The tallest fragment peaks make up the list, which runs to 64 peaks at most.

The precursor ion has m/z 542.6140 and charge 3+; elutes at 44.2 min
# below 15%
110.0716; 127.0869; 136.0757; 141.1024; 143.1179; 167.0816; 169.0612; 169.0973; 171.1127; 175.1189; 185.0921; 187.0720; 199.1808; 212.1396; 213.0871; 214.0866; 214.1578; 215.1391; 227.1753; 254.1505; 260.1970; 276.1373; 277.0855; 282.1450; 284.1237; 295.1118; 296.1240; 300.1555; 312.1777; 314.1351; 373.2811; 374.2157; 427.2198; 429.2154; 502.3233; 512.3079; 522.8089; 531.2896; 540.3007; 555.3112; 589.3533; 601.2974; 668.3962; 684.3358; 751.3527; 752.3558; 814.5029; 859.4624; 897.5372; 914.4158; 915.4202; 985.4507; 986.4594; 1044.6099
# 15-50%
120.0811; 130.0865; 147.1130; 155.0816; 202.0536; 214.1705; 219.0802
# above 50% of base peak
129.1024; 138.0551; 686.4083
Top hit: AM[+15.9949]EGIFM[+15.9949]KPSELLK [0.99]
Modified residues: oxidation on M2 and oxidation on M7; Mass error: -0.2 ppm; Bonds covered: 8 of 13; Protein's organism: Homo sapiens
Interpreted peaks: immonium F (120.0811); y1-H2O (129.1024); y1-NH3 (130.0865); y1 (147.1130); b2-CH4SO (155.0816); b2 (219.0802); y2 (260.1970); internal-EGI-H2O (282.1450); b3-CH4SO (284.1237); internal-PSE-H2O (296.1240); internal-EGI (300.1555); internal-PSE (314.1351); y3 (373.2811); internal-PSEL (427.2198); y4 (502.3233); internal-PSELL (540.3007); y5 (589.3533); b6-CH4SO (601.2974); y6-H2O (668.3962); y6 (686.4083); y7 (814.5029); y8-CH4SO (897.5372); y9-CH4SO (1044.6099)

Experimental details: Sample conditions: material: SDS-PAGE gel band of immunoprecipitate; treatment: immunoprecipitation with monoclonal antibody; extract: antibody pull-down, in-gel digest. Cleaved with trypsin. For these spectra the fragmentation method was HCD.